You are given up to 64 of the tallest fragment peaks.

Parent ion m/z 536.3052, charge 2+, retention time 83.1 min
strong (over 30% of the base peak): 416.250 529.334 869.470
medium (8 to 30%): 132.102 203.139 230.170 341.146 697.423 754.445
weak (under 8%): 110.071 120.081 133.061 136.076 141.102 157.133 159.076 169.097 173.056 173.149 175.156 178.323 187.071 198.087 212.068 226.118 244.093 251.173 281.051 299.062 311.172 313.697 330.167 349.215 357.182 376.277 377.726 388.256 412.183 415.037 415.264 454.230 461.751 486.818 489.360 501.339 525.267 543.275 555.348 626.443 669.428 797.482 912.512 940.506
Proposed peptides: {"(tmt)-WLPAGDAL": "confident, 99%"}
Molecular formula: C48[13C]4H79N10[15N]O13 | Cleavages seen: 6 of 7 | Precursor neutral mass: 1070.596 Da | Cleavage: one end was not made by the enzyme | Residues whose order the peaks leave open: P3-A4
Ions assigned: 529.334: b2+, 869.470: b6+, 416.250: b1+, 341.146: int(PAGD), 697.423: b4+, 230.170: cleaved tag, 132.102: y1+, 203.139: y2+, 754.445: b5+, 940.506: b7+, 501.339: a2+, 388.256: a1+, 669.428: a4+, 169.097: int(PA), 226.118: int(PAG), 159.076: int(DA-CO), 412.183: int(PAGDA), 141.102: int(PA-CO), 912.512: a7+, 244.093: int(AGD), 187.071: int(DA), 543.275: y6+, 525.267: y6-H2O+, 173.056: int(GD)

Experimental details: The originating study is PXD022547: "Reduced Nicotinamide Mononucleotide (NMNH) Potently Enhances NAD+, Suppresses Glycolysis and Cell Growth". The sample was taken from Homo sapiens. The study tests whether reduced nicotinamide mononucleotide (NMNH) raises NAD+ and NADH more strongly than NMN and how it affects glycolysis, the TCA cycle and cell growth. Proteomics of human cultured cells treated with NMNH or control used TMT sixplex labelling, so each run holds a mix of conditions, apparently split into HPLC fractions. Sample details: material: cultured cells. Proteins were digested with trypsin. Instrument: Orbitrap Fusion Lumos, HCD.